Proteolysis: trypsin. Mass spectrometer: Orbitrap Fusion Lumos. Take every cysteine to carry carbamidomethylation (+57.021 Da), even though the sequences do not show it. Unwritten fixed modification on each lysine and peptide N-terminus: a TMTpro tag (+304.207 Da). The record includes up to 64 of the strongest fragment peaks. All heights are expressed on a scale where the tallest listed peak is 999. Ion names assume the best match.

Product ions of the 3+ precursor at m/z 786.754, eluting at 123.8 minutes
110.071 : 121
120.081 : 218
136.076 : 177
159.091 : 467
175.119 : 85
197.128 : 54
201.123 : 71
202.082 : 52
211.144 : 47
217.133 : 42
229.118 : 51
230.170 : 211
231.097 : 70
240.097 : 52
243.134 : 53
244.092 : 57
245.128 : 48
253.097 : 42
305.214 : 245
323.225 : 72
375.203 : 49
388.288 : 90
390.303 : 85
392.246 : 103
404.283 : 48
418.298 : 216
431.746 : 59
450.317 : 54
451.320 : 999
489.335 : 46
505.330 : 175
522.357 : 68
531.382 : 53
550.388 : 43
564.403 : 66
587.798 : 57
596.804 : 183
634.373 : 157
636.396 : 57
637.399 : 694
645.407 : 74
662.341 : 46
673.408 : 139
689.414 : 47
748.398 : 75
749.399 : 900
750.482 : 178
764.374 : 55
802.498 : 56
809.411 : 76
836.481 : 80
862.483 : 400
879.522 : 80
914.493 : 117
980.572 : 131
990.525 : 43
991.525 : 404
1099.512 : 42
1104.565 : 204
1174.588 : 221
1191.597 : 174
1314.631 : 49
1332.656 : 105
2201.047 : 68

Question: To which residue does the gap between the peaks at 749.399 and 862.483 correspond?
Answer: Gap 113.084: leucine or isoleucine (L/I), residue mass 113.084.

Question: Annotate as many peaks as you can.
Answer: y1 at 451.320; y2 at 637.399; y3 at 750.482; y4 at 879.522; y5 at 980.572; b1 at 392.246; b2 at 505.330; b3 at 634.373; b4 at 749.399; b5 at 862.483; b6 at 991.525; b8-H2O at 1174.588; DI-CO internal at 201.123; NS internal at 202.082; DI internal at 229.118; TE internal at 231.097; IE internal at 243.134; EN internal at 244.092; imm(W) at 159.091; cleaved tag at 305.214

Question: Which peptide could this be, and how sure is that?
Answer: SIEDIENSWTELWK (99%)

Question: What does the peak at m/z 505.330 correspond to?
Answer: m/z: 505.330 | Ion: b2 | Description: the first 2 residues (SI), charge 1+

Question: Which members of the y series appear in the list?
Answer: y1, y2, y3, y4 and y5.